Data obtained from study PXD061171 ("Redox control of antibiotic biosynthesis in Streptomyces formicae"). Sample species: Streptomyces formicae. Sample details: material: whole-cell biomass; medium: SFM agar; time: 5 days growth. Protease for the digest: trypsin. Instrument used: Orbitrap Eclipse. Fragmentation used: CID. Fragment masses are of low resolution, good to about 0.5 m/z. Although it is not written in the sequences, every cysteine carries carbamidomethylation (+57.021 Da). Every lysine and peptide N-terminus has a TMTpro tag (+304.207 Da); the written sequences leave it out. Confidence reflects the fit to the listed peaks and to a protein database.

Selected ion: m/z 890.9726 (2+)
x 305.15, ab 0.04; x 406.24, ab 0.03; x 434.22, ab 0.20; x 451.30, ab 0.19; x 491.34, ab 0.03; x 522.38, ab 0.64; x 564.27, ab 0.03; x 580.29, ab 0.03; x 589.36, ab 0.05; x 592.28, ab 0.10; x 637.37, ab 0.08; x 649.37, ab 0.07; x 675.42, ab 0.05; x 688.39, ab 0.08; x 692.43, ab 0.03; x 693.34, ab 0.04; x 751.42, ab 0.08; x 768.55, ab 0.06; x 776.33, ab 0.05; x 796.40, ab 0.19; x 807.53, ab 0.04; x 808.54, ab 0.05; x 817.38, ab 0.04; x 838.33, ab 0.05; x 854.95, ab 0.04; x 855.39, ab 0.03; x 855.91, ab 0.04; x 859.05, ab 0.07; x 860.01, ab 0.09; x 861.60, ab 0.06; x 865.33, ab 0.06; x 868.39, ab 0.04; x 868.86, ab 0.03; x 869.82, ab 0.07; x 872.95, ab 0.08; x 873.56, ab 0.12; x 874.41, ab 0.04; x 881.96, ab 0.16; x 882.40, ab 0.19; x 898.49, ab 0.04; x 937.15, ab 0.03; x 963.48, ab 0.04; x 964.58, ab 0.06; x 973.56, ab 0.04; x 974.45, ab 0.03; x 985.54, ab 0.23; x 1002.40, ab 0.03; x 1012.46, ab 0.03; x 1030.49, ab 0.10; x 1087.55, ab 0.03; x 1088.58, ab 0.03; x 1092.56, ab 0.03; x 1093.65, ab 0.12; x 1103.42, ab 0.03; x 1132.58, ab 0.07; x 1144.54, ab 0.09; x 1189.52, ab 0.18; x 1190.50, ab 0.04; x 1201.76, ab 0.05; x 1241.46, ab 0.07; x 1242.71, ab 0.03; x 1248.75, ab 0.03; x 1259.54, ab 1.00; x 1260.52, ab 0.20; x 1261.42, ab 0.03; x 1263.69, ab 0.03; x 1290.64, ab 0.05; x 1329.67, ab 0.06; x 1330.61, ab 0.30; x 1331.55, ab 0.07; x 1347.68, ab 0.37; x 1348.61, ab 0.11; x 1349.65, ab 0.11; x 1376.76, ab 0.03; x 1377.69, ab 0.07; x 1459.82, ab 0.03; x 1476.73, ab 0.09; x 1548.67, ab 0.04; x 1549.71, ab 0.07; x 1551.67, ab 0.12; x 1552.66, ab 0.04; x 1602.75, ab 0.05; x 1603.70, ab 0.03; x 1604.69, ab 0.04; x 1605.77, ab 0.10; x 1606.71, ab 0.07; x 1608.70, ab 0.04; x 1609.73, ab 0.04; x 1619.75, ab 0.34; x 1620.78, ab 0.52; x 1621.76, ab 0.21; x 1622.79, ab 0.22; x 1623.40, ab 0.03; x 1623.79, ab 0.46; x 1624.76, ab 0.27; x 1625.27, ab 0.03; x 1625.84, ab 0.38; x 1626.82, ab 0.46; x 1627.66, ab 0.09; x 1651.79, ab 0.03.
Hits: {"EGTGFSFNDAK": 0.99}
Mods: only the fixed ones
Elemental formula: C67[13C]14H123N15[15N]4O25
Monoisotopic mass: 1779.9289 Da
Error: +1.0 ppm
Explained intensity: 44%
Bonds covered: 10 of 10
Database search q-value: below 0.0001
From protein: Extracellular solute-binding protein, family 1 (KY5_7383, A0A291QL28)
Location: 223-233
Neutral mass: 1779.931 Da
Order not shown by the fragments: none
Peaks accounted for: a(1) 406.24 | b(1) 434.22 | y(1) 451.30 | b(2) 491.34 | y(2) 522.38 | a(3) 564.27 | b(3) 592.28 | y(3) 637.37 | b(4) 649.37 | y(4) 751.42 | b(5) 796.40 | a(6) 855.39 | b(6)-H2O 865.33 | precursor-H2O(2+) 881.96 | y(5) 898.49 | y(6) 985.54 | b(7)-H2O 1012.46 | b(7) 1030.49 | y(7) 1132.58 | b(8) 1144.54 | y(8) 1189.52 | y(8) isotope 1190.50 | b(9) 1259.54 | b(9) isotope 1260.52 | y(9) 1290.64 | y(10)-H2O 1329.67 | b(10) 1330.61 | b(10) isotope 1331.55 | y(10) 1347.68 | y(10) isotope 1348.61